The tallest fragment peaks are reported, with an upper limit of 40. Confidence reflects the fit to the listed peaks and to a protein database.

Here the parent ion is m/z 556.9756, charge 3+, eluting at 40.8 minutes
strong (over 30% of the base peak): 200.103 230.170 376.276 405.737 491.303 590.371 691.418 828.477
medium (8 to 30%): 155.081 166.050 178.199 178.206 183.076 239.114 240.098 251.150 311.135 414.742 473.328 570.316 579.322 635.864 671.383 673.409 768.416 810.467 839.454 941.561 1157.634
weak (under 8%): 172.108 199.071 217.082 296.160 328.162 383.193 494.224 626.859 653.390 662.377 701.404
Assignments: a2 = 172.108, b2-NH3 = 183.076, int(SE-H2O) = 199.071, b2 = 200.103, int(SE) = 217.082, tag ion = 230.170, int(HT) = 239.114, int(LH) = 251.150, b3-NH3 = 311.135, b3 = 328.162, y1 = 376.276, y5-H2O 2+ = 405.737, y5 2+ = 414.742, y2 = 491.303, y8-H2O 2+ = 570.316, y8 2+ = 579.322, y3 = 590.371, y9-H2O 2+ = 626.859, y9 2+ = 635.864, y10-H2O 2+ = 662.377, y10 2+ = 671.383, y4-H2O = 673.409, y4 = 691.418, y5-H2O = 810.467, y5 = 828.477, y6 = 941.561, y8 = 1157.634
Sequences that fit:
- AQQALSELHTVDK[TMT6plex], 99%
Modifications: a TMT 6/10/11-plex tag on K13; Chemical formula: C69[13C]4H122N19[15N]O24; Mass error: +0.3 ppm; Matched intensity: 82%; Cleavages seen: 10 of 12; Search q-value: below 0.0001; Source protein: E3 ubiquitin-protein ligase UBR4 (Ubr4, A2AN08)

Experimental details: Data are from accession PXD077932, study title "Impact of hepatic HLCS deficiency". Sample species: Mus musculus. Cleavage enzyme: trypsin. The fragmentation method was HCD, and the measurements were made on Orbitrap Fusion Lumos.